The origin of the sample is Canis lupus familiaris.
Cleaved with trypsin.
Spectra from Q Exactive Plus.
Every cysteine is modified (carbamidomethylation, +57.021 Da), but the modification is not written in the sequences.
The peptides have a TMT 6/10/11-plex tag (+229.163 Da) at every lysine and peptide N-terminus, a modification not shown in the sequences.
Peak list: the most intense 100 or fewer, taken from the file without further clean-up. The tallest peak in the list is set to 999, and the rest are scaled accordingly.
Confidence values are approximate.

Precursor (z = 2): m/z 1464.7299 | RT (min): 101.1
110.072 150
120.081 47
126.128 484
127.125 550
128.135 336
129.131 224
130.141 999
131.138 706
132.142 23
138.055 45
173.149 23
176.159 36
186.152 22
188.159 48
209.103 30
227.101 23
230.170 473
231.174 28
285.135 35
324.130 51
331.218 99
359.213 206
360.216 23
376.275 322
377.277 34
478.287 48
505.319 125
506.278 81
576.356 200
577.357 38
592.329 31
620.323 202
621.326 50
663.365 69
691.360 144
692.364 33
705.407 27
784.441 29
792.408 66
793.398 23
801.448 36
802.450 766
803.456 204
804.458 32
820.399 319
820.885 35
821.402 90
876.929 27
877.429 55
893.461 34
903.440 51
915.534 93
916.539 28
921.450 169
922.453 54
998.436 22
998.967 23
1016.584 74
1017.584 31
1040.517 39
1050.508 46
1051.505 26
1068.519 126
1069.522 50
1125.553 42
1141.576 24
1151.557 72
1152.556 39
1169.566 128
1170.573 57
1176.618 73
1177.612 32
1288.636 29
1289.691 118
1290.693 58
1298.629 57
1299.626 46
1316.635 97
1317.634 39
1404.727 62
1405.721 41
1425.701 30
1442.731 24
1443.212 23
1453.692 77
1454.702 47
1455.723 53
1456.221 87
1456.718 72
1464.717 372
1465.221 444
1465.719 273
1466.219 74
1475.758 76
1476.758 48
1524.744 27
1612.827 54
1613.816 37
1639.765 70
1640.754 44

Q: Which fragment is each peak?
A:
mz,ion
376.275,y1
505.319,y2
576.356,y3
705.407,y4
802.450,y5
915.534,y6
1016.584,y7
1176.618,y8
1289.691,y9
1404.727,y10
1475.758,y11
1612.827,y12
359.213,b1
506.278,b2
620.323,b3
691.360,b4
820.399,b5
921.450,b6
1068.519,b7
1169.566,b8
1316.635,b9
1453.692,b10
1524.744,b11
1639.765,b12
876.929,b13(2+)
784.441,y5-H2O
903.440,b6-H2O
1050.508,b7-H2O
1151.557,b8-H2O
1298.629,b9-H2O
331.218,a1
478.287,a2
592.329,a3
663.365,a4
792.408,a5
893.461,a6
1040.517,a7
1141.576,a8
1288.636,a9
1425.701,a10
1455.723,precursor-H2O(2+)
209.103,internal-HA
227.101,internal-PE
285.135,internal-FH
324.130,internal-HAD
110.072,H immonium
120.081,F immonium
230.170,cleaved tag
126.128,reporter
127.125,reporter
128.135,reporter
129.131,reporter
130.141,reporter
131.138,reporter
132.142,reporter M+1
231.174,cleaved tag M+1
360.216,b1 M+1
377.277,y1 M+1
577.357,y3 M+1
621.326,b3 M+1
692.364,b4 M+1
803.456,y5 M+1
804.458,y5 M+2
821.402,b5 M+1
877.429,b13(2+) M+1
916.539,y6 M+1
922.453,b6 M+1
1017.584,y7 M+1
1051.505,b7-H2O M+1
1069.522,b7 M+1
1152.556,b8-H2O M+1
1170.573,b8 M+1
1177.612,y8 M+1
1290.693,y9 M+1
1299.626,b9-H2O M+1
1317.634,b9 M+1
1405.721,y10 M+1
1454.702,b10 M+1
1456.221,precursor-H2O(2+) M+1
1456.718,precursor-H2O(2+) M+2
1476.758,y11 M+1
1640.754,b12 M+1

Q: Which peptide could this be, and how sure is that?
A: EFNAETFTFHADLCTLPEAEK
Reliability: 0.99

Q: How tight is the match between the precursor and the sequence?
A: The deviation from the calculated m/z of 1464.7281 is +1.2 ppm.

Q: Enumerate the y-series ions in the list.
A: y1, y2, y3, y4, y5, y6, y7, y8, y9, y10, y11 and y12.